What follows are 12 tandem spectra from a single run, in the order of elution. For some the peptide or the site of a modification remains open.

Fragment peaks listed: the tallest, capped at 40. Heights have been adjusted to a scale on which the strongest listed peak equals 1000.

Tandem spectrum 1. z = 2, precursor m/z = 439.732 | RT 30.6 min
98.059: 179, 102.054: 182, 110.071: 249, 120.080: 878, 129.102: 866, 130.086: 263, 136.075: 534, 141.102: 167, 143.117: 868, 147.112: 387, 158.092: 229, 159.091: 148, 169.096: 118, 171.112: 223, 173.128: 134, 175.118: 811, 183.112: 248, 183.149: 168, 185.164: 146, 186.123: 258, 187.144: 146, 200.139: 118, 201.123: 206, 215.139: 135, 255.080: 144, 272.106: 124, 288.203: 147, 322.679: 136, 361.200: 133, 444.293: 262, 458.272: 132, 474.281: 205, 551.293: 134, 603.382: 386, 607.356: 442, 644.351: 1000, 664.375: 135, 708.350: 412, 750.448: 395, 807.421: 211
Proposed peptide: unidentified

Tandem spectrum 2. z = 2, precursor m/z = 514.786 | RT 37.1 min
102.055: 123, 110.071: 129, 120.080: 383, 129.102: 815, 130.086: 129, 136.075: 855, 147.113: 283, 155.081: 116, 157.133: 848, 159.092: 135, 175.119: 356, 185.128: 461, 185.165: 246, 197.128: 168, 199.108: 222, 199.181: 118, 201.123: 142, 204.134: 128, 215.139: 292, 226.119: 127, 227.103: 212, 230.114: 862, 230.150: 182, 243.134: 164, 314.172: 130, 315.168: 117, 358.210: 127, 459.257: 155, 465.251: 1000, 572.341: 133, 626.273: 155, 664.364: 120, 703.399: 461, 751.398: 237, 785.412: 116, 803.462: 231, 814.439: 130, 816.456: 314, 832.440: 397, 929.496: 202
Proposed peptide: VPEGLGDLTK
Assignment confidence: 90%
Molecular formula: C45H77N11O16; Calculated monoisotopic mass: 1027.5550 Da; Bond coverage: 4 of 9; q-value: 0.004
Explained peaks:
* 465.251 = y9^2
* 129.102 = y1-H2O
* 703.399 = y7
* 832.440 = y8
* 147.113 = y1
* 929.496 = y9
* 230.150 = y2-H2O
* 197.128 = b2
* 130.086 = y1-NH3
* 102.055 = immonium E

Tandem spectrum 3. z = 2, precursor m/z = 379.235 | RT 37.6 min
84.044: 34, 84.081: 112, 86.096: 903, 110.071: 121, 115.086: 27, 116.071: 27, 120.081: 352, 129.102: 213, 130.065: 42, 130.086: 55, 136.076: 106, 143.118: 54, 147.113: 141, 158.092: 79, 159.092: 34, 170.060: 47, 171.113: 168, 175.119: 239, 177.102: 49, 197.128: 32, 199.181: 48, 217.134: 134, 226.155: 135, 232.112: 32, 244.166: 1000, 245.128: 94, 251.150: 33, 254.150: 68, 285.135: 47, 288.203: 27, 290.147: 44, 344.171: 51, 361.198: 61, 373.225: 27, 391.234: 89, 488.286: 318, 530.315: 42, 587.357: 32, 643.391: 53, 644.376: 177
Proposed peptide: IGVPFPK
Assignment confidence: 95%
Molecular formula: C38H60N8O8; Calculated monoisotopic mass: 756.4534 Da; Bond coverage: 6 of 6; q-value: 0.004
Explained peaks:
* 244.166 = y2
* 86.096 = immonium L/I
* 120.081 = immonium F
* 488.286 = y4
* 129.102 = y1-H2O
* 644.376 = y6
* 171.113 = b2
* 147.113 = y1
* 226.155 = y2-H2O
* 217.134 = internal-PF-CO
* 84.081 = immonium K-NH3
* 245.128 = internal-PF
* 391.234 = y3
* 254.150 = internal-GVP
* 130.086 = y1-NH3
* 143.118 = a2
* 197.128 = internal-VP
* 587.357 = y5
* 373.225 = y3-H2O

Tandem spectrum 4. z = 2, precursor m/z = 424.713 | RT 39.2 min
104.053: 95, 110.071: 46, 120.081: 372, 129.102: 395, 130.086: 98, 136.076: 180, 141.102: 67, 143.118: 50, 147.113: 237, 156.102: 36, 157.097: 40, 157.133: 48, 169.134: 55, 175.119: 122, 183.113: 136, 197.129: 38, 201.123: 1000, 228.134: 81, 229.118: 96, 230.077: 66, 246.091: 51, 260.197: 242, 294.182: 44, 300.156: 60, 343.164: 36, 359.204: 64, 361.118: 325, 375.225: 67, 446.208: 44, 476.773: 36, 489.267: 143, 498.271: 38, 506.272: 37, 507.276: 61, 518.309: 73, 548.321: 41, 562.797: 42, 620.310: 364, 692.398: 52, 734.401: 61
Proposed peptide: DLMNDLK
Assignment confidence: 90%
Molecular formula: C35H61N9O13S; Calculated monoisotopic mass: 847.4110 Da; Bond coverage: 5 of 6; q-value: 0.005
Explained peaks:
* 201.123 = a2
* 129.102 = y1-H2O
* 620.310 = y5
* 361.118 = internal-MND
* 260.197 = y2
* 147.113 = y1
* 489.267 = y4
* 130.086 = y1-NH3
* 229.118 = b2
* 104.053 = immonium M
* 375.225 = y3
* 230.077 = internal-ND
* 246.091 = internal-MN
* 343.164 = internal-NDL

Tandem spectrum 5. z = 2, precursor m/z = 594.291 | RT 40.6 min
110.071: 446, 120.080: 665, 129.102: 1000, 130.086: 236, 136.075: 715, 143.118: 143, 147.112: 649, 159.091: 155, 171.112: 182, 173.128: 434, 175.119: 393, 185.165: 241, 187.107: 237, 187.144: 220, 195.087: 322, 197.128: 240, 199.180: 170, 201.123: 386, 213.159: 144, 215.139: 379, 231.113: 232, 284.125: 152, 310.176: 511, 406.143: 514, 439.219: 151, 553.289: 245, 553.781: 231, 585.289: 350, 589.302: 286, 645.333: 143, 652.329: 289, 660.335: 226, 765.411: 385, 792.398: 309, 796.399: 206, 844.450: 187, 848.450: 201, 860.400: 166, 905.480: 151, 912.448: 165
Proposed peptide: QFM[+15.9949]LNVEYK
Assignment confidence: 95%
Molecular formula: C54H82N12O16S; Calculated monoisotopic mass: 1186.5692 Da; Bond coverage: 6 of 8; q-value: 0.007
Explained peaks:
* 129.102 = y1-H2O
* 136.075 = immonium Y
* 120.080 = immonium F
* 147.112 = y1
* 406.143 = b3-NH3
* 310.176 = y2
* 765.411 = y6
* 585.289 = precursor-H2O^2
* 652.329 = y5
* 130.086 = y1-NH3
* 848.450 = y7-CH4SO
* 860.400 = b7-H2O
* 912.448 = y7
* 439.219 = y3

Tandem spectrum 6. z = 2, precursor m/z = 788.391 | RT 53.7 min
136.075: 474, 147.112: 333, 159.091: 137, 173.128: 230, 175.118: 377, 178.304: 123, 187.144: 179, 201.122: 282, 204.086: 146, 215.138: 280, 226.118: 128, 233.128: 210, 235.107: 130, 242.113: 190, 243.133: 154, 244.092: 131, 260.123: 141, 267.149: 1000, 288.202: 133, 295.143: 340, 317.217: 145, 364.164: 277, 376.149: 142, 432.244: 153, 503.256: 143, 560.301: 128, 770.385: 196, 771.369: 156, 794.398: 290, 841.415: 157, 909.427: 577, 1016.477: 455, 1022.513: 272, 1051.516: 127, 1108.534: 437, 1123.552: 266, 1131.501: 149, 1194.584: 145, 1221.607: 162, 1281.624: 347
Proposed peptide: HFPATIDSFQDAVK
Assignment confidence: 95%
Molecular formula: C72H106N18O22; Calculated monoisotopic mass: 1574.7729 Da; Bond coverage: 9 of 13; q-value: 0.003
Explained peaks:
* 909.427 = y8
* 1016.477 = b9
* 147.112 = y1
* 794.398 = y7
* 1022.513 = y9
* 1123.552 = y10
* 432.244 = y4
* 1194.584 = y11
* 317.217 = y3
* 560.301 = y5

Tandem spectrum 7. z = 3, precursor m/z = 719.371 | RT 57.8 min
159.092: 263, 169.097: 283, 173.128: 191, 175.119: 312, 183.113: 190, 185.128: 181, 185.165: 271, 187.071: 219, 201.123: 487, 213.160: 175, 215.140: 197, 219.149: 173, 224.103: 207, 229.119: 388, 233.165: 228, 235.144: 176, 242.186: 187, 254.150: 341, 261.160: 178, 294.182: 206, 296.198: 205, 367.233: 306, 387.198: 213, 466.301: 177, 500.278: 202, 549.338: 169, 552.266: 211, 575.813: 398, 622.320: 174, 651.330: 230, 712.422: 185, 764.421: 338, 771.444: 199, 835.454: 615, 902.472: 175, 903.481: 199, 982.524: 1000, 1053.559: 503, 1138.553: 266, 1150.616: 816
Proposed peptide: no peptide assigned

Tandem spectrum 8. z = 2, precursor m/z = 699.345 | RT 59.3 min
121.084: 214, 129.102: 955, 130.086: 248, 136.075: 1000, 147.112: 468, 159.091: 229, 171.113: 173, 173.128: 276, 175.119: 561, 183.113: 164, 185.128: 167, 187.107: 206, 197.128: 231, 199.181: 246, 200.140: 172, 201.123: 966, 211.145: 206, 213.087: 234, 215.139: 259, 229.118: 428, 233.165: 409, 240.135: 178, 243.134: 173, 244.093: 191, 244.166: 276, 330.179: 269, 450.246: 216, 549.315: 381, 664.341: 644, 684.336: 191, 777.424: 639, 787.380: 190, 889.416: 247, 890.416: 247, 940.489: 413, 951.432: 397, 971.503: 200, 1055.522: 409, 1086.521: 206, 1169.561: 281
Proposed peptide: DLNDYLDVQFR
Assignment confidence: 90%
Molecular formula: C62H92N16O21; Calculated monoisotopic mass: 1396.6623 Da; Bond coverage: 8 of 10; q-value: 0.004
Explained peaks:
* 136.075 = immonium Y
* 201.123 = a2
* 664.341 = y5
* 777.424 = y6
* 175.119 = y1
* 229.118 = b2
* 940.489 = y7
* 1055.522 = y8
* 549.315 = y4
* 1169.561 = y9
* 450.246 = y3

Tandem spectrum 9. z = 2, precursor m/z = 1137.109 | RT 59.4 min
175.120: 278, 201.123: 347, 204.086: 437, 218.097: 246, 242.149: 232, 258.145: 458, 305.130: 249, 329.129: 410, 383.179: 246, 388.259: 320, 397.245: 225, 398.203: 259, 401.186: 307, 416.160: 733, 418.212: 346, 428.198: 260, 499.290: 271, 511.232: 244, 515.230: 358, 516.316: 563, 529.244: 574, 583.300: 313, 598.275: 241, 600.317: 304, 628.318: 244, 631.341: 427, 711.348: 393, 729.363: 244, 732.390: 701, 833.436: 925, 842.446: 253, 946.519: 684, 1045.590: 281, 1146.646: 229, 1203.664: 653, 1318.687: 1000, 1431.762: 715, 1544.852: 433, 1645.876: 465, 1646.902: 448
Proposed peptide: none found

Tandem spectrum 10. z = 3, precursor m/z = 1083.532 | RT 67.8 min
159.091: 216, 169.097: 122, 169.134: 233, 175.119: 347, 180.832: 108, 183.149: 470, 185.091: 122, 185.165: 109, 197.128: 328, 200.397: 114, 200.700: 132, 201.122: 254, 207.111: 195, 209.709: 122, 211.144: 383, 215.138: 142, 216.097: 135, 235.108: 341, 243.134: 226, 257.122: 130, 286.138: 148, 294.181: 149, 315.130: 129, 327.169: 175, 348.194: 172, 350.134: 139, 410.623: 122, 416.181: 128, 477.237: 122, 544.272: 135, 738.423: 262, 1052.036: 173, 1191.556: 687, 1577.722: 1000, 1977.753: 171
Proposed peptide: no reliable match

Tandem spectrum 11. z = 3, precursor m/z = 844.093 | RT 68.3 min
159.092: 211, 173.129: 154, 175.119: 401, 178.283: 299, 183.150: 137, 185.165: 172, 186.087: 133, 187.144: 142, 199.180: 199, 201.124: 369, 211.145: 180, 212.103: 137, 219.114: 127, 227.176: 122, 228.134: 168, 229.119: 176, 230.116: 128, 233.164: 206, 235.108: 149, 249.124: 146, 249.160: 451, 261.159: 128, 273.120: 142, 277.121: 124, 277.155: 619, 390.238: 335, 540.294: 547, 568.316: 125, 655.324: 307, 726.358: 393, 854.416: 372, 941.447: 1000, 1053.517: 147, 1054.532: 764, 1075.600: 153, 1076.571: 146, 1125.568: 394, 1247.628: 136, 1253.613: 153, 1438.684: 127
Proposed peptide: LYLLSGQVAM[+15.9949]ANQALSQADAFFR
Assignment confidence: 90%
Molecular formula: C113H176N30O34S; Calculated monoisotopic mass: 2529.2686 Da; Bond coverage: 10 of 22; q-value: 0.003
Explained peaks:
* 941.447 = y8
* 1054.532 = y9
* 277.155 = b2
* 540.294 = y4
* 249.160 = a2
* 175.119 = y1
* 1125.568 = y10
* 726.358 = y6
* 854.416 = y7
* 201.124 = internal-LS
* 390.238 = b3
* 655.324 = y5
* 199.180 = internal-LL-CO
* 228.134 = internal-QV
* 173.129 = internal-LS-CO
* 273.120 = internal-SGQ
* 186.087 = internal-GQ
* 219.114 = internal-AF
* 227.176 = internal-LL

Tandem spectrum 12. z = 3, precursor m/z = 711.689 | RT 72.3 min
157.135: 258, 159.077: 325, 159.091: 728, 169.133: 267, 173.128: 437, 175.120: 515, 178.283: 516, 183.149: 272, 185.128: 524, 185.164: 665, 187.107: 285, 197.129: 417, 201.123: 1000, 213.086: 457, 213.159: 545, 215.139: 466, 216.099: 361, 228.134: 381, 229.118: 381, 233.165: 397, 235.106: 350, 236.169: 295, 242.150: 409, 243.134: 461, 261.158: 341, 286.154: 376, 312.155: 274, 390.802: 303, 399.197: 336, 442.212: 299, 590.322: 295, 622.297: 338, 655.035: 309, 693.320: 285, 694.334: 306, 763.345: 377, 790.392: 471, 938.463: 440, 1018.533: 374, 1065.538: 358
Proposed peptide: no reliable match

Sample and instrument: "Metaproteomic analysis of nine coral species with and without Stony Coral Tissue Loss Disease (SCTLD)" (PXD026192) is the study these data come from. The sample: organism: Meandrina meandrites; material: coral nubbin (tissue with skeleton). Peptides were produced with trypsin as the protease. Tandem mass spectra were obtained on Orbitrap Fusion Lumos.